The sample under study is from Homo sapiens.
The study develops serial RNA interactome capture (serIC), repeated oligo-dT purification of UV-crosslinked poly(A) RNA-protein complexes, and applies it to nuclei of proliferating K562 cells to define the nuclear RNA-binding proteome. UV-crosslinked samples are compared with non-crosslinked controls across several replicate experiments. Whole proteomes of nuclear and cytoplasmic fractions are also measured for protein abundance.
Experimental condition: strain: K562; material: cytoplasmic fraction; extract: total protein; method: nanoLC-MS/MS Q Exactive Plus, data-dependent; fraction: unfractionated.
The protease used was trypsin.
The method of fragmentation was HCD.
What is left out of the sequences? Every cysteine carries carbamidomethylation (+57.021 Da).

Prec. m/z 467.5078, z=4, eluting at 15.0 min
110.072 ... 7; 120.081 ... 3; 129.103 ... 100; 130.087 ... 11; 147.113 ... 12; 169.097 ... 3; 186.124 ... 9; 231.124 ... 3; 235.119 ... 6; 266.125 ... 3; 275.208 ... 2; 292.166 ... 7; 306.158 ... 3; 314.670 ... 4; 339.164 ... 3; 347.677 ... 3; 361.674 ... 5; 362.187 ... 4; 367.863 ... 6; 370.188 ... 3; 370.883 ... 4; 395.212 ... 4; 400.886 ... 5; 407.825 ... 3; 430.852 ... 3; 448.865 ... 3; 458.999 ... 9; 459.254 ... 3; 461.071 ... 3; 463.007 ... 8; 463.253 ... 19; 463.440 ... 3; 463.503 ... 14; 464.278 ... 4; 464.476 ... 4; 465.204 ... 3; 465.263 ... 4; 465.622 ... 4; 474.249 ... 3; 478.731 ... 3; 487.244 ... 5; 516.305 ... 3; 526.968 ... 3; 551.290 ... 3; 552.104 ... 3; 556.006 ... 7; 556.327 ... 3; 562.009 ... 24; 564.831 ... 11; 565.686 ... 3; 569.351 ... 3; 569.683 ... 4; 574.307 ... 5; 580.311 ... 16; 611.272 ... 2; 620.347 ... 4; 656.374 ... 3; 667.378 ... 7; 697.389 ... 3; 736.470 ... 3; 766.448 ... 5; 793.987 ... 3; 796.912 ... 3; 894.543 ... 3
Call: KCGKHQPHKVTQYKK (0.99)
PTMs: only the fixed ones
Monoisotopic mass: 1866.0047 Da
Share of listed intensity explained: 64%
Backbone bonds with an ion: 11 of 14
Order not shown by the fragments: G3-K4, T11-Y13
Interpreted peaks: 110.07 = H immonium, 129.10 = y1-H2O+, 130.09 = y1-NH3+, 147.11 = y1+, 275.21 = y2+, 306.16 = b5++, 361.67 = b6-NH3++, 367.86 = b9+++, 370.19 = b6++, 400.89 = b10+++, 463.01 = p-H2O++++, 463.25 = p-NH3++++, 463.50 = p-NH3++++ iso1, 465.26 = y11+++, 474.25 = b4+, 478.73 = b8-NH3++, 487.24 = b8++, 516.31 = y8++, 526.97 = y13+++, 551.29 = b9++, 564.83 = y9++, 574.31 = b14+++, 580.31 = y14+++, 620.35 = y10-NH3++, 667.38 = y5+, 697.39 = y11++, 766.45 = y6+, 796.91 = b13++, 894.54 = y7+